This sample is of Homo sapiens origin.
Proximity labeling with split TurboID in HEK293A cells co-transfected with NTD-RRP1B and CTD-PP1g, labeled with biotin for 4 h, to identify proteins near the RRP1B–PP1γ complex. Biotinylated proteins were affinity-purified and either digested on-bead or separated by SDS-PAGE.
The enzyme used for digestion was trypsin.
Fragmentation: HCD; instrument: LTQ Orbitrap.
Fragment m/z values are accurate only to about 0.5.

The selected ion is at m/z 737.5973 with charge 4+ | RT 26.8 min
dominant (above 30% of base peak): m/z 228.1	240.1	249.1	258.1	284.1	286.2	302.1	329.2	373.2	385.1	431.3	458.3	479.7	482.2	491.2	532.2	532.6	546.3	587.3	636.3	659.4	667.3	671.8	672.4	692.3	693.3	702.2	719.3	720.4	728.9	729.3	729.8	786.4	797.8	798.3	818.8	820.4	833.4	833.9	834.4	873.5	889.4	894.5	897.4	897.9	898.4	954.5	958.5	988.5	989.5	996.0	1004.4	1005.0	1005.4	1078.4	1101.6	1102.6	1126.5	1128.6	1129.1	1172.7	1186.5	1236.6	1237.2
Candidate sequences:
1. EKAM[Oxidation]TDTFTLQAHDQFSPFSSSSGRR (0.99)
Monoisotopic mass: 2946.3566 Da
Share of listed intensity explained: 23%
Cleavages seen: 12 of 25
Measured neutral mass: 2946.360 Da
Annotation: 729.3 (y13++); 797.8 (y14++); 1005.0 (y18++); 833.4 (y15++); 897.4 (y16++); 1078.4 (y19++); 954.5 (y17++); 692.3 (b6); 1128.6 (y20++); 329.2 (b3); 1186.5 (y21++); 258.1 (b2); 1236.6 (y22++)